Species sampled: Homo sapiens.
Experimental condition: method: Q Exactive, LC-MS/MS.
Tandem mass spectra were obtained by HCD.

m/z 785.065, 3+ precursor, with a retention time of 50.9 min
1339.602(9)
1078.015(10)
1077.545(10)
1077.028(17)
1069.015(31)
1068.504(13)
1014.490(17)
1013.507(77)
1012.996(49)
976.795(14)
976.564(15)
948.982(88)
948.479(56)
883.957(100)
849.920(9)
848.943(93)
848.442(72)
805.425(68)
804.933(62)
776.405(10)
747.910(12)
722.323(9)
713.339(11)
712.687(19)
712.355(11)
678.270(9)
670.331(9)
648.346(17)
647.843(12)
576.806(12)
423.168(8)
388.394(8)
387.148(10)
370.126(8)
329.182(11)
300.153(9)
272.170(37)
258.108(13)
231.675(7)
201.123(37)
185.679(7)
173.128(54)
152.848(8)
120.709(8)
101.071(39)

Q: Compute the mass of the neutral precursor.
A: Evaluating 3 × (m/z − 1.00728) gives 2352.173 Da.

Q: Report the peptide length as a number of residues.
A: Residue count: 23.

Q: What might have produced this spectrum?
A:
#1 SLQEEASGGSLAAPARTPTQEPR	0.99

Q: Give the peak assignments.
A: 101.071 imm Q, 173.128 a2, 201.123 b2, 258.108 int(QE), 272.170 y2, 300.153 int(TPT), 329.182 b3, 387.148 int(QEE), 576.806 y10(2+), 647.843 y12(2+), 648.346 y12(2+) 13C, 776.405 y15(2+), 848.442 y17(2+), 848.943 y17(2+) 13C, 883.957 y18(2+), 948.479 y19(2+), 948.982 y19(2+) 13C, 1012.996 y20(2+), 1077.028 y21(2+)

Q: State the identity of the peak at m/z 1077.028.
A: That's y21(2+) at m/z 1077.028, in other words the last 21 residues (QEEASGGSLAAPARTPTQEPR), charge 2+.

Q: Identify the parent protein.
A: Patatin-like phospholipase domain-containing protein 6 (PNPLA6, Q8IY17), residues 448 to 470.

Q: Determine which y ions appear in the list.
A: y2, y10, y12, y15, y17, y18, y19, y20 and y21.